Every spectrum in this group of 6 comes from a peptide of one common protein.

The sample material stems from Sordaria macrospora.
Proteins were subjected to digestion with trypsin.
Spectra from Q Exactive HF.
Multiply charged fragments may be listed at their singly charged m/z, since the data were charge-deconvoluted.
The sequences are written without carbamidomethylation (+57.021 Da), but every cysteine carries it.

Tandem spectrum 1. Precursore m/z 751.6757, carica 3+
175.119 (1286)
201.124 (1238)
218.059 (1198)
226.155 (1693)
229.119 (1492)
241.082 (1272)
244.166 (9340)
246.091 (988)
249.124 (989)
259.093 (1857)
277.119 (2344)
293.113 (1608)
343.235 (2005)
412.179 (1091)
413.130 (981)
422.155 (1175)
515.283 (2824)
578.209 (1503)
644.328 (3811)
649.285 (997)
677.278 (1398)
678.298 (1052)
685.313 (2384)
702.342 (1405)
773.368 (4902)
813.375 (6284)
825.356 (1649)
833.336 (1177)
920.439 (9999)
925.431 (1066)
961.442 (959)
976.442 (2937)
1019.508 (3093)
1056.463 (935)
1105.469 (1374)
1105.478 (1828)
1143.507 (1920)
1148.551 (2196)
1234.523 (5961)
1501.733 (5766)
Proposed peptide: ASDKPADQYEEVFEEGDVPK, secure, 99%
Fragment matches: 201.124: internal EV-CO; 226.155: y2-H2O; 229.119: internal EV; 241.082: internal EE-H2O; 244.166: y2; 249.124: internal FE-CO; 259.093: internal EE; 277.119: internal FE; 293.113: internal YE; 343.235: y3; 422.155: internal YEE; 515.283: y5; 644.328: y6; 685.313: b7; 773.368: y7; 813.375: b8; 920.439: y8; 976.442: b9; 1019.508: y9; 1105.478: b10; 1148.551: y10; 1234.523: b11

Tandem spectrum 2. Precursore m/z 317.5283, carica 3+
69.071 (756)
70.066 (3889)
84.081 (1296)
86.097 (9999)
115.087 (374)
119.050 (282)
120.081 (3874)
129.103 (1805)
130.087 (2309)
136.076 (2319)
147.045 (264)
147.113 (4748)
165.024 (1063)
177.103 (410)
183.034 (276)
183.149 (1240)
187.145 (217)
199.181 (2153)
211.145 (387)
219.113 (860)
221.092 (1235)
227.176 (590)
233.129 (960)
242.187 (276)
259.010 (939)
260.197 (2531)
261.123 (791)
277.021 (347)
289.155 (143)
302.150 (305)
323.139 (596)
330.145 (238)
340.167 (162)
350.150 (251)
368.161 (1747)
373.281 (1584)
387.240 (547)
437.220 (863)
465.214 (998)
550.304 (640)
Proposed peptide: YGFPIIIK, secure, 99%
Fragment matches: 70.066: Imm-P; 84.081: Imm-K-NH3; 86.097: Imm-L/I; 120.081: Imm-F; 129.103: y1-H2O; 130.087: y1-NH3; 136.076: Imm-Y; 147.113: y1; 183.149: internal PI-CO; 187.145: y3^2+; 199.181: internal II-CO; 211.145: internal PI; 221.092: b2; 227.176: internal II; 242.187: y2-H2O; 260.197: y2; 302.150: internal GFP; 340.167: a3; 350.150: b3-H2O; 368.161: b3; 373.281: y3; 437.220: a4; 465.214: b4

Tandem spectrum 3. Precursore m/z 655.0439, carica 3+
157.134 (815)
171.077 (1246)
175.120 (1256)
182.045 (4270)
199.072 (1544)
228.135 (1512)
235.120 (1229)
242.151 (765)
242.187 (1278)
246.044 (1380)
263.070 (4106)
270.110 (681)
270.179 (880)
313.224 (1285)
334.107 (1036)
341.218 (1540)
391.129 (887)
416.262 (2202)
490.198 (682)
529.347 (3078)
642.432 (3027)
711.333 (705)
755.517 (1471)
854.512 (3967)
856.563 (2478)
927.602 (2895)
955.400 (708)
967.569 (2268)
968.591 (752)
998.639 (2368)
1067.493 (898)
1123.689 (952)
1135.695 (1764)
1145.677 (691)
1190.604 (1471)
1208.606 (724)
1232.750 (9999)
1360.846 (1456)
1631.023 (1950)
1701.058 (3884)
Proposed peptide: DM(ox)AGVLKPHAATLLIGAIR, secure, 99%
Fragment matches: 175.120: y1; 199.072: b2-CH4SO; 228.135: internal AGV; 235.120: internal PH; 242.151: internal IGA; 242.187: internal LK; 263.070: b2; 270.110: b3-CH4SO; 334.107: b3; 341.218: internal AGVL; 391.129: b4; 416.262: y4; 490.198: b5; 529.347: y5; 642.432: y6; 755.517: y7; 856.563: y8; 927.602: y9; 998.639: y10; 1135.695: y11; 1190.604: b12-H2O; 1208.606: b12; 1232.750: y12; 1360.846: y13; 1701.058: y17

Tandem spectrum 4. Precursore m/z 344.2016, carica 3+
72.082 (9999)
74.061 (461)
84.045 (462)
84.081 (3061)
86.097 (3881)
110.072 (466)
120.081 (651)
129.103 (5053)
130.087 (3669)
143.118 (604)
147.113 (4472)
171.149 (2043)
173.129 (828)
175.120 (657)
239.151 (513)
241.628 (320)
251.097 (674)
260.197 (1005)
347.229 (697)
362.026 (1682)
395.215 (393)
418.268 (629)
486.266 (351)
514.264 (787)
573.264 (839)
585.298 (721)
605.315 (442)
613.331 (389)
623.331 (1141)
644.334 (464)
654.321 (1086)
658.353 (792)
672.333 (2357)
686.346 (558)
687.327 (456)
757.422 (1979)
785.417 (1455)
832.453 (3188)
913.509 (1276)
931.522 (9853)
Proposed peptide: VVREEASLK, secure, 99%
Fragment matches: 72.082: Imm-V; 74.061: y1^2+; 84.045: Imm-E-H2O; 84.081: Imm-K-NH3; 86.097: Imm-L/I; 129.103: y1-H2O; 130.087: y1-NH3; 147.113: y1; 171.149: a2; 260.197: y2; 347.229: y3; 418.268: y4; 514.264: internal VREE; 613.331: b5; 832.453: y7; 913.509: y8-H2O; 931.522: y8

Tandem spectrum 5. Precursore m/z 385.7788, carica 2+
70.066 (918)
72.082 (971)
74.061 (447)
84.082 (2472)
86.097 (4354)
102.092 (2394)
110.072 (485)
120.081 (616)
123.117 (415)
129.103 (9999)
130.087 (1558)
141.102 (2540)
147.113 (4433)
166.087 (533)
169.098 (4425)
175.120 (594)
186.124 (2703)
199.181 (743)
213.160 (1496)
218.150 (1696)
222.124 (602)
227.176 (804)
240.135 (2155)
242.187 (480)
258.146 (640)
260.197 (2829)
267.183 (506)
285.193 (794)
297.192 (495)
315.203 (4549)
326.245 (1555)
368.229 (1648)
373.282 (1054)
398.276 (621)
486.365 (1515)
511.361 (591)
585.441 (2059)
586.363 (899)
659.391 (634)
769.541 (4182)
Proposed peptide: GKVLILK, secure, 99%
Fragment matches: 72.082: Imm-V; 84.082: Imm-K-NH3; 86.097: Imm-L/I; 129.103: y1-H2O; 130.087: y1-NH3; 147.113: y1; 169.098: b2-NH3; 186.124: b2; 242.187: y2-H2O; 260.197: y2; 267.183: b3-H2O; 285.193: b3; 326.245: internal VLI; 373.282: y3; 398.276: b4; 486.365: y4; 511.361: b5

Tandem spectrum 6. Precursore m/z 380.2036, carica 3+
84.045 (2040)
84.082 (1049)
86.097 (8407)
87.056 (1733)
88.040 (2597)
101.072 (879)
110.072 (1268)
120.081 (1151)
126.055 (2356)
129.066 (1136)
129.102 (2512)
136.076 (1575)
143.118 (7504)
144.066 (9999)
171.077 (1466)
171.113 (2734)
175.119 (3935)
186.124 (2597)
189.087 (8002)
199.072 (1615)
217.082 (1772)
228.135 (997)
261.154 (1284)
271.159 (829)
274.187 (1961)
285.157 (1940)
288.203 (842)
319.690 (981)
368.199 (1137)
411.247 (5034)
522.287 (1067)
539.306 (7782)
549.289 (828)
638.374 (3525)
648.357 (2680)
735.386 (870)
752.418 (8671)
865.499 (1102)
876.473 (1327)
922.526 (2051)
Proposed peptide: DTGLNVQHVR, secure, 99%
Fragment matches: 84.045: Imm-Q-NH3; 86.097: Imm-L/I; 87.056: Imm-N; 88.040: a1; 101.072: Imm-Q; 110.072: Imm-H; 143.118: internal GL-CO; 171.113: internal GL; 175.119: y1; 189.087: a2; 199.072: b2-H2O; 217.082: b2; 228.135: internal LN; 274.187: y2; 285.157: internal GLN; 319.690: y5^2+; 368.199: y6-NH3^2+; 411.247: y3; 539.306: y4; 638.374: y5; 735.386: y6-NH3; 752.418: y6; 865.499: y7; 922.526: y8

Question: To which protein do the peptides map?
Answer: Pyruvate carboxylase (SMACR_05967, A0A8S8ZUM7).

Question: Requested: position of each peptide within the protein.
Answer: ASDKPADQYEEVFEEGDVPK (2-21), YGFPIIIK (174-181), VVREEASLK (193-201), DMAGVLKPHAATLLIGAIR (714-732), DTGLNVQHVR (795-804), GKVLILK (1024-1030).

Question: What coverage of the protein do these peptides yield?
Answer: In residues: 73 of 1153, or 6%.